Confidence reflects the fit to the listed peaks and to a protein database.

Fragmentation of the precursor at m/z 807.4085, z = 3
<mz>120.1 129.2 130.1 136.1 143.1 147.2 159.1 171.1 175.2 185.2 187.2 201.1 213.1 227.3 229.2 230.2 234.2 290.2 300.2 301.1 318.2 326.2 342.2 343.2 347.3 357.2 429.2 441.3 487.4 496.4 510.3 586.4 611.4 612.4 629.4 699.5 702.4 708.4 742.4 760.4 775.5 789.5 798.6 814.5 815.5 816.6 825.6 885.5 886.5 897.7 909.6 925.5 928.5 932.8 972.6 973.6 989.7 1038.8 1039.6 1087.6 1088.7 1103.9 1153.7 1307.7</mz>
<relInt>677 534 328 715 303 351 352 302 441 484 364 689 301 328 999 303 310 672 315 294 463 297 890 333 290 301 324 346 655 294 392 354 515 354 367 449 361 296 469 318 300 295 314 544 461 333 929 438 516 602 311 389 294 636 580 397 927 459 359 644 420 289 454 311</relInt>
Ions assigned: 136.1 is Y immonium, 175.2 is y1, 290.2 is a2, 300.2 is b2-H2O, 318.2 is b2, 487.4 is y4, 586.4 is y5, 629.4 is b5, 699.5 is y6, 742.4 is b6, 814.5 is y7, 885.5 is y8, 928.5 is b8, 972.6 is y9, 973.6 is y9 M+1, 1087.6 is y10, 1088.7 is y10 M+1, 1307.7 is y12
First choice: (cam)-M(ox)LPTIIADNAGYDSADLVAQLR, probability 0.45 / other, probability 0.55
Observed mass: 2419.204 Da

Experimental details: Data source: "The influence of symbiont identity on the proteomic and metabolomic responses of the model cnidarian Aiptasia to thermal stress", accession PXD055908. Sampled organism(s): Exaiptasia diaphana. enzyme=trypsin. Fragmentation by HCD; spectra measured on Orbitrap Fusion Lumos. Expect fragment mass errors of up to 0.5 m/z.